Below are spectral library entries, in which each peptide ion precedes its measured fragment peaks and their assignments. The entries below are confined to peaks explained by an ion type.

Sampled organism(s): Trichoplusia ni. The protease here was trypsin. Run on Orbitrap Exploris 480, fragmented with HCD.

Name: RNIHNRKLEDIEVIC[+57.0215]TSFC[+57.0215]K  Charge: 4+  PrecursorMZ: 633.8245
133.043(13) immonium C(cam) | 147.113(6) y1+ | 307.143(20) y2+ | 426.234(6) b10+++ | 426.568(10) b10+++ iso1 | 463.925(4) b11+++ | 464.260(5) b11+++ iso1 | 506.944(14) b12+++ | 539.963(7) b13+++ | 541.243(10) y4+ |
581.328(4) b9++ | 629.844(10) b10-H2O++ | 638.847(30) b10++ | 642.289(19) y5+ | 695.393(11) b11++ | 751.398(6) b12-NH3++ | 759.910(100) b12++ | 800.941(4) b13-NH3++ | 802.322(42) y6+ | 809.446(40) b13++ |
865.992(10) b14++ | 915.406(21) y7+ | 1014.468(5) y8+
ID confidence: near certain, 99%

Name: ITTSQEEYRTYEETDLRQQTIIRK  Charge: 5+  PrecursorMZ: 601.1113
130.086(19) y1-NH3+ | 136.076(15) immonium Y | 161.092(20) int. TS-CO | 175.108(21) int. TT-CO | 187.144(48) a2+ | 189.087(14) int. TS | 197.128(11) b2-H2O+ | 203.103(17) int. TT | 215.139(35) b2+ | 216.097(9) int. SQ |
385.915(12) y9+++ | 416.298(16) y3+ | 529.380(10) y4+ | 578.369(100) y9++ | 635.882(29) y10++ | 686.407(32) y11++ | 738.392(23) y17+++ | 750.927(20) y12++ | 781.408(24) y18+++ | 781.738(41) y18+++ iso1 |
815.450(18) y13++ | 824.422(67) y19+++ | 867.108(47) y20+++ | 896.119(66) y21+++
ID confidence: near certain, 99%